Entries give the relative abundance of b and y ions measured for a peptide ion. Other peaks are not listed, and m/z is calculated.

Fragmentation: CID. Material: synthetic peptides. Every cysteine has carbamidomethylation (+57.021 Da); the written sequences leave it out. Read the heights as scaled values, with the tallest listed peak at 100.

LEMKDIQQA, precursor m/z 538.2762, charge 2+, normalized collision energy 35
m=218.114 h=9 = y2+
m=243.134 h=19 = b2+
m=346.172 h=4 = y3+
m=374.174 h=4 = b3+
m=417.213 h=1 = y7++
m=429.723 h=9 = b7++
m=459.256 h=2 = y4+
m=481.734 h=5 = y8++
m=493.752 h=100 = b8++
m=502.269 h=15 = b4+
m=574.283 h=4 = y5+
m=617.296 h=2 = b5+
m=702.378 h=7 = y6+
m=730.380 h=12 = b6+
m=833.419 h=33 = y7+
m=858.439 h=36 = b7+
m=962.461 h=1 = y8+

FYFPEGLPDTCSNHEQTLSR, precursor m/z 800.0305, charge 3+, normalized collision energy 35
m=262.151 h=1 = y2+
m=311.139 h=9 = b2+
m=367.196 h=1 = y6++
m=375.235 h=1 = y3+
m=435.725 h=1 = y7++
m=458.207 h=6 = b3+
m=476.283 h=1 = y4+
m=536.263 h=1 = y9++
m=555.260 h=1 = b4+
m=604.341 h=1 = y5+
m=616.278 h=1 = y10++
m=666.802 h=1 = y11++
m=684.303 h=1 = b5+
m=724.315 h=1 = y12++
m=733.384 h=1 = y6+
m=741.324 h=1 = b6+
m=772.842 h=10 = y13++
m=829.384 h=2 = y14++
m=833.354 h=1 = b14++
m=854.408 h=3 = b7+
m=857.894 h=6 = y15++
m=870.443 h=1 = y7+
m=897.875 h=1 = b15++
m=922.416 h=3 = y16++
m=951.461 h=1 = b8+
m=961.904 h=2 = b16++
m=970.942 h=100 = y17++
m=984.486 h=1 = y8+
m=1012.428 h=1 = b17++
m=1044.476 h=20 = y18++
m=1066.488 h=1 = b9+
m=1068.970 h=1 = b18++
m=1071.518 h=1 = y9+
m=1112.486 h=1 = b19++
m=1126.008 h=1 = y19++
m=1167.536 h=1 = b10+
m=1231.548 h=1 = y10+
m=1327.566 h=1 = b11+
m=1332.596 h=1 = y11+
m=1414.598 h=1 = b12+
m=1447.623 h=1 = y12+
m=1544.676 h=1 = y13+

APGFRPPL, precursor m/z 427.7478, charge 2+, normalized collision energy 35
m=132.102 h=1 = y1+
m=169.097 h=6 = b2+
m=226.119 h=1 = b3+
m=229.155 h=1 = y2+
m=265.148 h=1 = b5++
m=313.674 h=1 = b6++
m=315.192 h=1 = y5++
m=326.207 h=4 = y3+
m=343.703 h=2 = y6++
m=362.200 h=3 = b7++
m=373.187 h=1 = b4+
m=392.229 h=100 = y7++
m=482.309 h=5 = y4+
m=529.288 h=3 = b5+
m=626.341 h=1 = b6+
m=629.377 h=2 = y5+
m=686.398 h=28 = y6+
m=723.394 h=1 = b7+
m=783.451 h=1 = y7+